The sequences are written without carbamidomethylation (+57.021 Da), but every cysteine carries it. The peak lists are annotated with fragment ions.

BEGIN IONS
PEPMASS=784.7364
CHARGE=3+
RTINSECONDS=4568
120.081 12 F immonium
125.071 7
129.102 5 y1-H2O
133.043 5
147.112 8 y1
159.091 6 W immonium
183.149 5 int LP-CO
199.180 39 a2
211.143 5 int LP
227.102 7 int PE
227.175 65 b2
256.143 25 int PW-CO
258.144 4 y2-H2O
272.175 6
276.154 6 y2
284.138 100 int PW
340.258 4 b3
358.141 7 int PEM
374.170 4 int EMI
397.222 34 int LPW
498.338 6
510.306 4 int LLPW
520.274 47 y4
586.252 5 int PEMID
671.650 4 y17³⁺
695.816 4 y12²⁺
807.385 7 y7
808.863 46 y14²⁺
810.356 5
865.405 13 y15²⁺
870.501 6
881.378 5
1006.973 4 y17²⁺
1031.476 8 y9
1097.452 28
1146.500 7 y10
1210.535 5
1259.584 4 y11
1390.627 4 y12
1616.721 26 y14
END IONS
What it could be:
#1 LLLPWIPEMIDSHATDPFEK (0.99)
Calculated monoisotopic mass: 2351.1872 Da
Precursor error: +0.1 ppm
Matched intensity: 88%
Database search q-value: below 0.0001
Protein match: Alpha-aminoadipic semialdehyde synthase, mitochondrial-like (LOC116286530, A0A6P8GZJ6)
Protein positions: 428-447
Measured neutral mass: 2351.187 Da

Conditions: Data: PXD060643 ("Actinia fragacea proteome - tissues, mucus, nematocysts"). Material from Actinia fragacea was analysed. Peptides were generated by digestion with trypsin. The spectra were recorded on Q Exactive HF.